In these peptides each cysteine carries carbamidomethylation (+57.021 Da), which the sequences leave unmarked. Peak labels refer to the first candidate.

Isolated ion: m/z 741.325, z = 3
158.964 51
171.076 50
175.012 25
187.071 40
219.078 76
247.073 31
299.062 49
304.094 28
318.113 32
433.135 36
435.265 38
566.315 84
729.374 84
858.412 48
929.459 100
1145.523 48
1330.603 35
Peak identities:
y7: 929.46
y4: 566.32
y5: 729.37
a2: 219.08
y9: 1145.52
y6: 858.41
int GE: 187.07
y3: 435.27
b4: 433.14
y11: 1330.60
b2: 247.07
b3: 304.09
Best candidate: DMGEMVTQGQTDAQ[Deamidated]YMFLR (0.99)
Monoisotopic mass: 2220.9490 Da; Bonds covered: 10 of 18; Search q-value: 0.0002; Protein match: Spectrin beta chain, non-erythrocytic 1 (Sptbn1, Q62261); Position in protein: 1123-1141; Order taken from the database: D1-M2, M5-Q8, G9-Q10, T11-D12, F17-R19

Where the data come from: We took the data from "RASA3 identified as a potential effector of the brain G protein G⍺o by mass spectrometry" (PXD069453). Sample: Mus musculus. Proteins were cut into peptides with trypsin. The experiment used Q Exactive Plus as its mass spectrometer.